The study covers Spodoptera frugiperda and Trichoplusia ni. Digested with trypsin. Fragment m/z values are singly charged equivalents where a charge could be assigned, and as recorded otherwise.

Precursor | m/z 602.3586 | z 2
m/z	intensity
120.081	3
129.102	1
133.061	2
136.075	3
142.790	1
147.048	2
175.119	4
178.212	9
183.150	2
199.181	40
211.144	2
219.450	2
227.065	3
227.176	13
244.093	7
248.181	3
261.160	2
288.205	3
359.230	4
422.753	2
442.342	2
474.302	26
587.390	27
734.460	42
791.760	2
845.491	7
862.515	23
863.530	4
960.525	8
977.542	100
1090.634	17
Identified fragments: [(175.119, "y1 +R"), (288.205, "y2 +L"), (474.302, "y4 +SV"), (587.390, "y5 +L"), (734.460, "y6 +F"), (862.515, "y7 +Q"), (977.542, "y8 +D"), (1090.634, "y9 +L"), (227.176, "b2 +LL"), (845.491, "y7-NH3"), (422.753, "y7-H2O^2+"), (960.525, "y8-NH3"), (199.181, "a2"), (244.093, "internal-DQ"), (261.160, "internal-FL"), (120.081, "imm. F")]
Rank 1: LLDQFLSVLR
Est. probability: 99%
PTMs: none
Intensity explained: 88%
Cleavages seen: 8 of 9
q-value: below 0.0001
From protein: Tumor necrosis factor, alpha-induced protein 8-like protein 2 A (LOC113503340, A0A7E5WKZ3)
Protein positions: 41-50
Organism: Trichoplusia ni